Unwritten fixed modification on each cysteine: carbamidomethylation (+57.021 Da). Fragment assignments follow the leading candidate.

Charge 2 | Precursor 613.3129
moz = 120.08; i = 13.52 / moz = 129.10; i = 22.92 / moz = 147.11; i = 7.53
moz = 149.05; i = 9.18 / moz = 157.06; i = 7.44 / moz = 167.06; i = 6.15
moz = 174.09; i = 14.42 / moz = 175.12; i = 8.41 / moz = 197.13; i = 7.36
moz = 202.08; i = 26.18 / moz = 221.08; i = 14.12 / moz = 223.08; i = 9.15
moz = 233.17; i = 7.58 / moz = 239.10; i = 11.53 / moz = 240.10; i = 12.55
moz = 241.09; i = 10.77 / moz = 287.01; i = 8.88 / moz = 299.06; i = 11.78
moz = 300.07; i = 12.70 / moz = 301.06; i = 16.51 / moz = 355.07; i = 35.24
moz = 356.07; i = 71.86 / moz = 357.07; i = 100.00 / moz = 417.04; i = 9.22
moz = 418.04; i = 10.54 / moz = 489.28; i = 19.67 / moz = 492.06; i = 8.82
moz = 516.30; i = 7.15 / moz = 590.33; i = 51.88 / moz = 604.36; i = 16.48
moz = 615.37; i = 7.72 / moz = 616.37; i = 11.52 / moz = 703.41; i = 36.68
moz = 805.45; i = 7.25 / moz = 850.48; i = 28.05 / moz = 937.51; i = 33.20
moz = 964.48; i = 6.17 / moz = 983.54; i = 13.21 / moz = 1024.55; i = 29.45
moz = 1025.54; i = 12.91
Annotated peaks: 120.08: F immonium | 174.09: a2+ | 175.12: y1+ | 202.08: b2+ | 489.28: y5+ | 590.33: y6+ | 703.41: y7+ | 850.48: y8+ | 937.51: y9+ | 1024.55: y10+
Match: NSSSFITGSVAR
Conf.: almost certain, 99%
Explained intensity: 35% | Bond coverage: 7 of 11 | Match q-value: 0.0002 | Measured neutral mass: 1224.611 Da | Order not shown by the fragments: N1-S2, G8-A11

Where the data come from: Digestion enzyme: trypsin. Measured on LTQ Orbitrap Elite (HCD).